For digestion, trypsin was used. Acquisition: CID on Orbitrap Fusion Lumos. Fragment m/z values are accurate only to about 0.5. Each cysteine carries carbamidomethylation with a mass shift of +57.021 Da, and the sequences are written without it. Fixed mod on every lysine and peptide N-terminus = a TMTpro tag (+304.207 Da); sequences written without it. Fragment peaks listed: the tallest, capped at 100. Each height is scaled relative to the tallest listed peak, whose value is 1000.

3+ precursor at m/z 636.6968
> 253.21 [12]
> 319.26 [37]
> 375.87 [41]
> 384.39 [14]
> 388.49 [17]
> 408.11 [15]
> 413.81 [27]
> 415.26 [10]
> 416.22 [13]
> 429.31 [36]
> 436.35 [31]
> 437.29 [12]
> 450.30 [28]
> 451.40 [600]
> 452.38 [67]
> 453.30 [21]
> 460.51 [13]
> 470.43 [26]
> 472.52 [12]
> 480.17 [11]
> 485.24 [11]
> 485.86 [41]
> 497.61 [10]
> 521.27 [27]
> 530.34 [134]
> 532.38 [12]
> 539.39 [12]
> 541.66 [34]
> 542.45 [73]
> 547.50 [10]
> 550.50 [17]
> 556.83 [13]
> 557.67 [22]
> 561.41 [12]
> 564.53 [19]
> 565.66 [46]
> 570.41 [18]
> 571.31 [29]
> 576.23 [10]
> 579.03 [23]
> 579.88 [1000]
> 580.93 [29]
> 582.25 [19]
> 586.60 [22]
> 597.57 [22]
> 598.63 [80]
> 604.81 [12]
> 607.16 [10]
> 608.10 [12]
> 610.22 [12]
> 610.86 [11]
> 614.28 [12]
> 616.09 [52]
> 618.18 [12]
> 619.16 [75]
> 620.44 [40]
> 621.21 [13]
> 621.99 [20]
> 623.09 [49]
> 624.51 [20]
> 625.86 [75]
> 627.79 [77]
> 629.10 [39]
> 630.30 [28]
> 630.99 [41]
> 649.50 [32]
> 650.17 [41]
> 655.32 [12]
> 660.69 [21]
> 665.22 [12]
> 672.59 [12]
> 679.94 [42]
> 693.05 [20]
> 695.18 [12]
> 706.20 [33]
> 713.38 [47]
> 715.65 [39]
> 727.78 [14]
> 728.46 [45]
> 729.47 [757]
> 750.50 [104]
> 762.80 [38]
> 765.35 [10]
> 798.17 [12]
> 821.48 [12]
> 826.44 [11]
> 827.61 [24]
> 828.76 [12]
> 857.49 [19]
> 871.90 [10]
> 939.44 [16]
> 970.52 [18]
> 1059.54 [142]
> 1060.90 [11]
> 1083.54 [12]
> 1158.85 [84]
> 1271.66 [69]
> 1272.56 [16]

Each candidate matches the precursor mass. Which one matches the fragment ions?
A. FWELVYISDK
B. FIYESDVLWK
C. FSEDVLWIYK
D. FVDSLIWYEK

Answer: B

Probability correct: 99%
Identified fragments: [(319.26, "y2^2"), (375.87, "y3^2"), (451.40, "y1"), (521.27, "b6-H2O^2"), (530.34, "b6^2"), (579.88, "b7^2"), (620.44, "y2-NH3"), (728.46, "b3"), (750.50, "y3"), (1059.54, "b6"), (1158.85, "b7"), (1271.66, "b8"), (1272.56, "b8+i")]